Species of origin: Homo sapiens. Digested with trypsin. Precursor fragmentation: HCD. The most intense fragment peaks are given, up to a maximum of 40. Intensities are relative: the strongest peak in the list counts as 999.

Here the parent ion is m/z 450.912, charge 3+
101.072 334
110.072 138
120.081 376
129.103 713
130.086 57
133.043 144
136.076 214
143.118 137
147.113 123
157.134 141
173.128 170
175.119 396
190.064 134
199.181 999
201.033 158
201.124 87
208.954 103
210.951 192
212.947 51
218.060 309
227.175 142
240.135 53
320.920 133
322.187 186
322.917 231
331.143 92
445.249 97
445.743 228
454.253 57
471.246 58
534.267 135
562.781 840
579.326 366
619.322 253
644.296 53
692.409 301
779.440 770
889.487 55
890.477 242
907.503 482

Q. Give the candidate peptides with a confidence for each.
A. LLGC[+57.0215]QSIEKFR
Conf.: confident, 99%

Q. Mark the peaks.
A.
- 175.119: y1
- 322.187: y2
- 579.326: y4
- 692.409: y5
- 779.440: y6
- 907.503: y7
- 454.253: y7++
- 534.267: y8++
- 562.781: y9++
- 619.322: y10++
- 227.175: b2
- 889.487: y7-H2O
- 890.477: y7-NH3
- 445.249: y7-H2O++
- 445.743: y7-NH3++
- 199.181: a2
- 173.128: int(SI-CO)
- 190.064: int(GC[+57.0215]-CO)
- 201.124: int(SI)
- 218.060: int(GC[+57.0215])
- 331.143: int(LGC[+57.0215])
- 101.072: imm(Q)
- 120.081: imm(F)
- 133.043: imm(C(cam))

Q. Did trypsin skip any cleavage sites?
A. 1 missed, following K9.

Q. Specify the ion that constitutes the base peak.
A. m/z 199.181 is labelled a2, which refers to the first 2 residues (LL), charge 1+, minus CO.

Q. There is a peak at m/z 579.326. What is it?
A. The peak at m/z 579.326 is y4: the last 4 residues (EKFR), charge 1+.